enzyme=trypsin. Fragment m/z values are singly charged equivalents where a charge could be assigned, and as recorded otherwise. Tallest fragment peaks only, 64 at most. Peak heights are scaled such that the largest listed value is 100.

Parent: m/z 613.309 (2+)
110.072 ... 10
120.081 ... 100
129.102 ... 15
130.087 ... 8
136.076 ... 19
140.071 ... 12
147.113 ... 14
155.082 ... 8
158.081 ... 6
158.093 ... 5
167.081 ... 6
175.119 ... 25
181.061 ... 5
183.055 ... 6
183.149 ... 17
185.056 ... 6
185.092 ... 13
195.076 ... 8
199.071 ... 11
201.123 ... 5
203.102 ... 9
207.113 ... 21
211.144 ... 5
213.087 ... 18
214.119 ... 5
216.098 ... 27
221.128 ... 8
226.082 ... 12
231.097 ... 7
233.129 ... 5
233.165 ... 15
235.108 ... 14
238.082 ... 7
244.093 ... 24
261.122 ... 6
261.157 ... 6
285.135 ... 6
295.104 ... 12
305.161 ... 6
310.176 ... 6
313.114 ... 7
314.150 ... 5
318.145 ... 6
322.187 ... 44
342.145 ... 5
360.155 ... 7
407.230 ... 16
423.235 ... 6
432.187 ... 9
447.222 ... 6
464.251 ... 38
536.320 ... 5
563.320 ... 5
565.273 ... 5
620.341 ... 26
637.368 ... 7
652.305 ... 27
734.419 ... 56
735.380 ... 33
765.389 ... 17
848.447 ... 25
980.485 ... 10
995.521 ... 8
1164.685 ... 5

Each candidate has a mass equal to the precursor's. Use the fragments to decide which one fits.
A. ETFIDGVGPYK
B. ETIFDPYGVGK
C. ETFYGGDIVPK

Final answer: A, ETFIDGVGPYK. Per candidate, the matched b and y ions number 9 for A, 5 for B and 4 for C.

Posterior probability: 0.99
Marked peaks:
- 120.081: immonium F
- 464.251: y4
- 620.341: y6
- 848.447: y8
- 136.076: immonium Y
- 213.087: b2-H2O
- 407.230: y3
- 129.102: y1-H2O
- 147.113: y1
- 203.102: a2
- 995.521: y9
- 130.087: y1-NH3
- 231.097: b2
- 360.155: b3-H2O
- 310.176: y2
- 447.222: y4-NH3
- 318.145: internal GPY
- 214.119: internal GVG
- 563.320: y5